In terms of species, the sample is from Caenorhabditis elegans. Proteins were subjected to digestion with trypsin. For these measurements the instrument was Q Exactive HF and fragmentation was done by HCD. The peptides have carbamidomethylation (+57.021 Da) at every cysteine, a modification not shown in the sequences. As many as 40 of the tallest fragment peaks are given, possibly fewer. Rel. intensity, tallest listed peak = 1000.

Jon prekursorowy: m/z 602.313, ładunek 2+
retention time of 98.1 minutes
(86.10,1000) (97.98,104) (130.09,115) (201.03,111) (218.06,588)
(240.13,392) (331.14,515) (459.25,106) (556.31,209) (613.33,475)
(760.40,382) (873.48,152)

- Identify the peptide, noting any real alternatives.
  - GCLLFGPPGTGK	very high

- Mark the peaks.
  imm L/I at 86.10, y1-NH3 at 130.09, b2 at 218.06, b3 at 331.14, y6 at 556.31, y7 at 613.33, y8 at 760.40, y9 at 873.48

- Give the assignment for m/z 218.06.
  For m/z 218.06, the assignment is b2: the first 2 residues (GC), charge 1+.

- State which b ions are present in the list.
  b2 and b3.

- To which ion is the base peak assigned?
  m/z 86.10 is due to imm L/I, that is, the immonium ion of leucine or isoleucine.